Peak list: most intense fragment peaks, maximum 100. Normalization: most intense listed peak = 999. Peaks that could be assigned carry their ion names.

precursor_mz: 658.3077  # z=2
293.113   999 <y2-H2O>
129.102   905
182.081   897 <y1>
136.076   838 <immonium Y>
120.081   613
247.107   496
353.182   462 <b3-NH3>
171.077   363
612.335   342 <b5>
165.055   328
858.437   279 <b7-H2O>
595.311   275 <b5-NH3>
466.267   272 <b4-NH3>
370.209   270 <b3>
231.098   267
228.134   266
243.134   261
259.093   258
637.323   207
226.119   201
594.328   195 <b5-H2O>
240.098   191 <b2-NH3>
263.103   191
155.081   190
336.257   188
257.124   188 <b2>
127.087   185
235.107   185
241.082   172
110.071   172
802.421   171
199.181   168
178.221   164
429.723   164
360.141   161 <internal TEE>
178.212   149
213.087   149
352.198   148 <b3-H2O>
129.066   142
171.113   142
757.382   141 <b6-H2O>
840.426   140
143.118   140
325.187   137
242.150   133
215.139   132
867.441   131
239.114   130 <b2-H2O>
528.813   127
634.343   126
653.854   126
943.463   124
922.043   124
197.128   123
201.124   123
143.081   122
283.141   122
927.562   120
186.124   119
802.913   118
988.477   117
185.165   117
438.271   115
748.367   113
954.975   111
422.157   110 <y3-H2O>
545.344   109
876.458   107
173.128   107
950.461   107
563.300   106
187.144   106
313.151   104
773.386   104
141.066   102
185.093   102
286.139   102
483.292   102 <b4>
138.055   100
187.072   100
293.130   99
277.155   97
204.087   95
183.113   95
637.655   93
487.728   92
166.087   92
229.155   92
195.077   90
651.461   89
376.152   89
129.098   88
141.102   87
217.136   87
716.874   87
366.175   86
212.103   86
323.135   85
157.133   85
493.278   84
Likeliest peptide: QQIIEYTEEY
Posterior probability: 0.99
Molecular formula: C59H86N12O22
Calculated mass: 1314.5980 Da
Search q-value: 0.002
Protein match: Cytochrome P450 4V2 (CYP4V2, Q6ZWL3)
Organism: Homo sapiens
Order taken from the database: Y6-E9

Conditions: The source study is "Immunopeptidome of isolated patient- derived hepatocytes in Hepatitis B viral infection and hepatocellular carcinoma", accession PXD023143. Organism(s): Homo sapiens. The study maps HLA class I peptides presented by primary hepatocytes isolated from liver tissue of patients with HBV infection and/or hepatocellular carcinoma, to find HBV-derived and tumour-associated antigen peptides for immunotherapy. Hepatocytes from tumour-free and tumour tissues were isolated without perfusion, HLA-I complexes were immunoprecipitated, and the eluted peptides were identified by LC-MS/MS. Recorded for this sample: extract: HLA-I bound peptides (immunoprecipitation). Proteolytic digestion was not part of the sample preparation. For these measurements the instrument was Orbitrap Fusion Lumos and fragmentation was done by HCD.